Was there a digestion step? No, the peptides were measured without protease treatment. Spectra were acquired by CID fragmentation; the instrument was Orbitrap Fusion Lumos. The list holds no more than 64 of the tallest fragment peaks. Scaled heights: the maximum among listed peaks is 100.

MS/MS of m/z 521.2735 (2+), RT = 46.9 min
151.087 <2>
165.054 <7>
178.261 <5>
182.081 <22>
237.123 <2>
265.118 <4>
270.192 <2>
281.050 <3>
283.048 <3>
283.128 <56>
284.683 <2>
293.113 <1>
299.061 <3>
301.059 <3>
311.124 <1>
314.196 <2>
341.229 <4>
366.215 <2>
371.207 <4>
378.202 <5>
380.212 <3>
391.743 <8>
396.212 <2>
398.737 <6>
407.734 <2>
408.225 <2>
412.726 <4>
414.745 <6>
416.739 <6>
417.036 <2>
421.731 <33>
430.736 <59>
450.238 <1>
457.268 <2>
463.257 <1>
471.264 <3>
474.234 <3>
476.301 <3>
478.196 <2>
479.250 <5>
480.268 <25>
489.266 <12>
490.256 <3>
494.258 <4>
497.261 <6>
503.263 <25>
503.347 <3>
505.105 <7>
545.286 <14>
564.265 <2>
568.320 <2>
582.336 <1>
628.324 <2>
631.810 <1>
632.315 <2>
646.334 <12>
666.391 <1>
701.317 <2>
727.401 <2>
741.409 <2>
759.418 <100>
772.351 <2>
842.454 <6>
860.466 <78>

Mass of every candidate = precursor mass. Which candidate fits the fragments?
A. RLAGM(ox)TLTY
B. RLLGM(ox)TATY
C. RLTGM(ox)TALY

The peptide is RLAGM(ox)TLTY (A). Matched b and y ions by option: 14 for A, 8 for B and 5 for C.

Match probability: 0.99
What each peak is: y1+ = 182.081; y2-H2O+ = 265.118; b2+ = 270.192; y2+ = 283.128; b3+ = 341.229; b7-H2O++ = 371.207; y3-H2O+ = 378.202; b7++ = 380.212; y3+ = 396.212; b8-H2O++ = 421.731; b8++ = 430.736; y4-H2O+ = 479.250; y4+ = 497.261; b5+ = 545.286; b6-CH4SO+ = 582.336; b6-H2O+ = 628.324; b6+ = 646.334; y6+ = 701.317; b7-H2O+ = 741.409; b7+ = 759.418; y7+ = 772.351; b8-H2O+ = 842.454; b8+ = 860.466